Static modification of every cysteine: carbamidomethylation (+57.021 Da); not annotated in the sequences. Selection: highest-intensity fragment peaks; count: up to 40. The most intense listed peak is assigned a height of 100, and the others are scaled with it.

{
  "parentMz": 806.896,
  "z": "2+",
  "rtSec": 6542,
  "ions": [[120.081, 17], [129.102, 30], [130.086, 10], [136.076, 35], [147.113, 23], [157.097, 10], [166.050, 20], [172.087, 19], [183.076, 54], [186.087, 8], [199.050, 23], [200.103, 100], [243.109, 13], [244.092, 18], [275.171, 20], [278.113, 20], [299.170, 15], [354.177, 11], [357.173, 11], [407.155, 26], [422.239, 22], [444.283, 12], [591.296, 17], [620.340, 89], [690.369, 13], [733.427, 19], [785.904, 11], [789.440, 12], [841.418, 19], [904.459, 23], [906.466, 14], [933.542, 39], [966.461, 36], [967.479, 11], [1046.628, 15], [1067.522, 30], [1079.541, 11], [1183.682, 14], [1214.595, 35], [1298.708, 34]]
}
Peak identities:
- 1214.595: y10
- 136.076: imm. Y
- 1067.522: y9
- 129.102: a2
- 904.459: y8
- 147.113: y1
- 120.081: imm. F
- 591.296: y5
- 243.109: internal NGA
- 690.369: y6
- 789.440: y7
- 157.097: b2
- 130.086: y1-NH3
Putative IDs:
* GVNGAFYDVVSDIEK | 99%
Modified residues: none | Molecular formula: C72H109N17O25 | Matched intensity: 28% | Backbone bonds with an ion: 8 of 14 | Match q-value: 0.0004 | Termini: one end was not made by the enzyme | Order not shown by the fragments: G1-V2, N3-A5, S11-E14

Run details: The digest was prepared with trypsin. Fragmented using HCD.